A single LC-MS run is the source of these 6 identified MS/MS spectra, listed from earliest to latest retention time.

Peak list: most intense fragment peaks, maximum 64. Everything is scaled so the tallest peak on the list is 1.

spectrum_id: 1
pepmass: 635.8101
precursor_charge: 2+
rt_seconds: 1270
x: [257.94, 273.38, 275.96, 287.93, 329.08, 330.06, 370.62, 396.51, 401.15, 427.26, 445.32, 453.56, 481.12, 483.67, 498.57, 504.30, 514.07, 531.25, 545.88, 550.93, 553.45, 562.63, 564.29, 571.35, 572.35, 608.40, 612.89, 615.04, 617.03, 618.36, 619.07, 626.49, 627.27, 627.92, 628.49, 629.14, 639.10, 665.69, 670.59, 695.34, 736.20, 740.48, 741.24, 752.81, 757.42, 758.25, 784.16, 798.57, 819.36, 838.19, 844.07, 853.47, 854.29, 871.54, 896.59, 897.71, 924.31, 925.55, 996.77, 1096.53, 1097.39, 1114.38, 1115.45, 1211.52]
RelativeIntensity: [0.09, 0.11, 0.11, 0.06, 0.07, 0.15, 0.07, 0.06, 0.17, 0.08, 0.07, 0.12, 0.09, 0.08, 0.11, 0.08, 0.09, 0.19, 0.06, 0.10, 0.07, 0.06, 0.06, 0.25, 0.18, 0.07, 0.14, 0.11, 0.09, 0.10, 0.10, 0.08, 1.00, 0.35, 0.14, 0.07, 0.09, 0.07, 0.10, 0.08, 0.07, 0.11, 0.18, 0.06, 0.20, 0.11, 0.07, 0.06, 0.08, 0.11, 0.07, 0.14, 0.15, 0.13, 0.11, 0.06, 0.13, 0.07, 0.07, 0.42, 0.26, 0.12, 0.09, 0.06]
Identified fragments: y5 531.25 | y7 757.42 | y8 871.54 | y10 1114.38 | b4 514.07 | b7 853.47 | b8 924.31 | b10 1096.53 | y3-H2O 329.08 | y4-NH3 401.15 | b6 or y7-NH3 740.48 | precursor-H2O 2+ 627.27 | y7 iso1 758.25 | b10 iso1 1097.39 | y10 iso1 1115.45
Best hit: RENNPELAGDR
How sure: firm

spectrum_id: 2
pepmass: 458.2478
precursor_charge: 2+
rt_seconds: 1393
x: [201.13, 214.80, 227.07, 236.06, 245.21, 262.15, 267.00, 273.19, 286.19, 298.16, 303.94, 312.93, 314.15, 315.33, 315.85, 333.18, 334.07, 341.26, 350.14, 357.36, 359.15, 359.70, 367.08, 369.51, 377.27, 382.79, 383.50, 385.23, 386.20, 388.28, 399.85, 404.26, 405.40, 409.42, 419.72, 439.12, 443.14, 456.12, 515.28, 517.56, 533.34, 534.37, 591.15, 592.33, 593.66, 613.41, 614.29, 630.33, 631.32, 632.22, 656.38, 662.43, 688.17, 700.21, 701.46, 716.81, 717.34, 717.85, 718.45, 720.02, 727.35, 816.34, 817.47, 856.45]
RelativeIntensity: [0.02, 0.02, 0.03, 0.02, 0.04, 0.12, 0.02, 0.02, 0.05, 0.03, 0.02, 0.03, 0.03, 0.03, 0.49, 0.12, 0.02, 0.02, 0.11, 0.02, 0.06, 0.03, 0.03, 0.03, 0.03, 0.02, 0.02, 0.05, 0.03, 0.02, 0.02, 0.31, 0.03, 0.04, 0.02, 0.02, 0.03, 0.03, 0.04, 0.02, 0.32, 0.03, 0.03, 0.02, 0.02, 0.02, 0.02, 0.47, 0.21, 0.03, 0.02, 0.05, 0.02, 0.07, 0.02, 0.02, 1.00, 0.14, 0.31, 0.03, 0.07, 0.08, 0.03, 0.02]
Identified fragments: y2 262.15 | y3 333.18 | y4 404.26 | y5 533.34 | y6 630.33 | y6 2+ 315.85 | y7 717.34 | y7 2+ 359.15 | y8 816.34 | b3 286.19 | y2-NH3 245.21 | y5-H2O 515.28 | y7-H2O 2+ 350.14 | y4 iso1 405.40 | y5 iso1 534.37 | y6 iso1 631.32 | y8 iso1 817.47
Best hit: VVSPEAASR
How sure: firm

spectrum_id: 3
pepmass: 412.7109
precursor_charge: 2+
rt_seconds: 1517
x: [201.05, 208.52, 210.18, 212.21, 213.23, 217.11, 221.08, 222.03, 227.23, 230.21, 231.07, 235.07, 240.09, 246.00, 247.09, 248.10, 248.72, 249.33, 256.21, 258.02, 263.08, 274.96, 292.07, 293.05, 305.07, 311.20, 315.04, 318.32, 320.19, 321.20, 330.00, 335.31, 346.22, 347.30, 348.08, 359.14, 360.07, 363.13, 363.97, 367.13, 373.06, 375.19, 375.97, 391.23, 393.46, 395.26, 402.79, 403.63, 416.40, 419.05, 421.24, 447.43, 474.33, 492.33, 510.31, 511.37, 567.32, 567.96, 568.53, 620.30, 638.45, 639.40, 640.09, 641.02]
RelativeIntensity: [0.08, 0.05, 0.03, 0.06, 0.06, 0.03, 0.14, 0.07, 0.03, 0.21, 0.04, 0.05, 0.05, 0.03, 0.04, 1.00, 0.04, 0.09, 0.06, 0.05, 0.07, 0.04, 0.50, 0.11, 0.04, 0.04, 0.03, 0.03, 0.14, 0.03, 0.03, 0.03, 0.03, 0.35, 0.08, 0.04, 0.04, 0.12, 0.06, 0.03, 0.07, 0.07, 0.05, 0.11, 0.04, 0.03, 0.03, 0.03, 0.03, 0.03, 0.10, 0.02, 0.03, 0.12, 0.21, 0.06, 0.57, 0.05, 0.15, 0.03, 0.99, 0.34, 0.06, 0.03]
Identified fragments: y2 248.10 | y3 347.30 | y4 510.31 | y5 567.32 | y6 638.45 | b4 315.04 | y4-H2O 492.33 | y6-H2O 620.30 | b3-H2O 240.09 | a3 or y2-H2O 230.21 | y4 iso1 511.37 | y6 iso1 639.40
Best hit: DAAGYVTK
How sure: firm

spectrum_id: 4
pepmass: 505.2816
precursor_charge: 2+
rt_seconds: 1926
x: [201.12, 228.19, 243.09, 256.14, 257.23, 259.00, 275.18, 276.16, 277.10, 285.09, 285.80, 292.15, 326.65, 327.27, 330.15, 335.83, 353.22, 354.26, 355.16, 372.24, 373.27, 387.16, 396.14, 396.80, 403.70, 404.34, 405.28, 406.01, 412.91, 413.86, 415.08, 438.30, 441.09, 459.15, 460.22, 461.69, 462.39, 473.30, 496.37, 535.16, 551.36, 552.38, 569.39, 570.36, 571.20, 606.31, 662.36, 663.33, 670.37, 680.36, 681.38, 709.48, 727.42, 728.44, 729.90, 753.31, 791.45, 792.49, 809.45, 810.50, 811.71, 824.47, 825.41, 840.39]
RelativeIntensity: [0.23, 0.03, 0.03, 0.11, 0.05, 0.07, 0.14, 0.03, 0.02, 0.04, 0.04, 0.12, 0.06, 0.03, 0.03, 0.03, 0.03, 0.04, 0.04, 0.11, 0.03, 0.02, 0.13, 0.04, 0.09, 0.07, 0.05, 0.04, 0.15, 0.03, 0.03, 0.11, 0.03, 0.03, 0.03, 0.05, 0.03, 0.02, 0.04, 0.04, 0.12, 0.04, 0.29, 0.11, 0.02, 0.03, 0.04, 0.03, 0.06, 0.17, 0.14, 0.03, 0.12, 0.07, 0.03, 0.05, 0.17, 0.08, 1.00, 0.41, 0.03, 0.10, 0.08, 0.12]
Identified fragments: y2 275.18 | y3 438.30 | y4 551.36 | y5 680.36 | y6 809.45 | b2 201.12 | b3 330.15 | b4 459.15 | y5-H2O 662.36 | y6-H2O 791.45 | y4 iso1 552.38 | y6 iso1 810.50
Best hit: SIEELYKK
How sure: firm

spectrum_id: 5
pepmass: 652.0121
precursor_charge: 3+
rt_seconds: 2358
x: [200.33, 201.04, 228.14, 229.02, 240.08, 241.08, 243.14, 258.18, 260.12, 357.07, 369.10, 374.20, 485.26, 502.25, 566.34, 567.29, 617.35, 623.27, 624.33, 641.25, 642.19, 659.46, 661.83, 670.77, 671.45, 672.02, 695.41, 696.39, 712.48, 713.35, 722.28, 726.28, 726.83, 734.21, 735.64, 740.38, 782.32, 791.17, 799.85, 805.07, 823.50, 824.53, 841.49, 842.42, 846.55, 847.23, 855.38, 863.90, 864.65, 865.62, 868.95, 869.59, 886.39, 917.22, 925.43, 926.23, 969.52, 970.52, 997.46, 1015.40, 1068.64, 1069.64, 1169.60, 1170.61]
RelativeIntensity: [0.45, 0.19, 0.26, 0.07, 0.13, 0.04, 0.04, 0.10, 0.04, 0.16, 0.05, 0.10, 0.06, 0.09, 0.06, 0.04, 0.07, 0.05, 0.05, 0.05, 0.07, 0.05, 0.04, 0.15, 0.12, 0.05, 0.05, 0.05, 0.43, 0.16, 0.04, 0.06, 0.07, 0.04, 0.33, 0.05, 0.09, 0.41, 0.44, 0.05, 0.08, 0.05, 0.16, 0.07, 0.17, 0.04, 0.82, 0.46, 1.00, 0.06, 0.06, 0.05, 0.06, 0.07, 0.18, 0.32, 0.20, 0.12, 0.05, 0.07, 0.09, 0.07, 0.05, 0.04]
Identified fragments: y2 260.12 | y3 374.20 | y4 502.25 | y6 712.48 | y7 841.49 | y8 969.52 | y9 1068.64 | y10 1169.60 | y13 2+ 735.64 | y14 2+ 799.85 | y15 2+ 863.90 | b2 228.14 | b8 886.39 | b14 2+ 791.17 | y6-NH3 695.41 | y7-H2O 823.50 | b3 or y9 3+ 357.07 | y12 2+ or b12 2+ 670.77 | b14-NH3 2+ or b14-H2O 2+ 782.32 | y6 iso1 713.35 | y7-H2O iso1 824.53 | y7 iso1 842.42 | y8 iso1 970.52 | y9 iso1 1069.64 | y10 iso1 1170.61
Best hit: NIEQEGNTVKEPIQNIK
How sure: firm

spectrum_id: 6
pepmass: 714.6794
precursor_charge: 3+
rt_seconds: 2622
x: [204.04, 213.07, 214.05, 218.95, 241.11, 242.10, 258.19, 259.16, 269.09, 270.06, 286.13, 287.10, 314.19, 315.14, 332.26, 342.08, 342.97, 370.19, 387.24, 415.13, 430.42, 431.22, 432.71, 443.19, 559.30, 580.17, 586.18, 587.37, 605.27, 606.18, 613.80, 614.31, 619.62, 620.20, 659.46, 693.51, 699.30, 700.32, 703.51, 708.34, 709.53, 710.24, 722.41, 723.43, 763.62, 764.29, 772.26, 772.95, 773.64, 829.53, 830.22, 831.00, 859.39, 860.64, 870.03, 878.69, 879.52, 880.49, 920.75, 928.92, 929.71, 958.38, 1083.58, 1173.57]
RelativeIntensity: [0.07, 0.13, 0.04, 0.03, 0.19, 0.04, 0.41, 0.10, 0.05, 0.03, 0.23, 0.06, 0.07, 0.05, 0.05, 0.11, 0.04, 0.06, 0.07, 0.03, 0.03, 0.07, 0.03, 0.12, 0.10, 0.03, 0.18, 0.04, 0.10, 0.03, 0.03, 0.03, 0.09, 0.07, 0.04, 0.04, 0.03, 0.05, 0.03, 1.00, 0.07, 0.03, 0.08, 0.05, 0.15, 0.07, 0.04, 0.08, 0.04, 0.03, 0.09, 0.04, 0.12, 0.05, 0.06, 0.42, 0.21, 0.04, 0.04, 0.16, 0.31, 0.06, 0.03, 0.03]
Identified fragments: y2 204.04 | y3 332.26 | y4 431.22 | y6 559.30 | y7 722.41 | y8 859.39 | y11 1173.57 | y13 2+ 659.46 | y14 2+ 708.34 | y15 2+ 772.26 | y16 2+ 830.22 | y17 2+ 878.69 | y17 3+ 586.18 | y18 2+ 928.92 | y18 3+ 619.62 | b2 286.13 | b3 387.24 | y3-H2O 314.19 | b6-H2O 710.24 | a2 258.19 | a6 700.32 | y7 iso1 723.43
Best hit: WVTPDEPGSSQVHYGAVQGK
How sure: firm

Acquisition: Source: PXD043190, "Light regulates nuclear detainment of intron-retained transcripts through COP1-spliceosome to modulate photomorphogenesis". organism=Arabidopsis thaliana. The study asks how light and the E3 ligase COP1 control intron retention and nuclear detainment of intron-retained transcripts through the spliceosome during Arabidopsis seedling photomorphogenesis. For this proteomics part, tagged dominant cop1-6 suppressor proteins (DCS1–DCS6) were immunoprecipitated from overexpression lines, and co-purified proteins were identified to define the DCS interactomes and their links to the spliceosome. The sample: genotype: DCS5 overexpression (YFP tag); treatment: immunoprecipitation bait DCS5 (YFP tag). Proteolysis was carried out with trypsin. Fragment spectra were generated by HCD and measured on Orbitrap Fusion. Expect fragment mass errors of up to 0.5 m/z.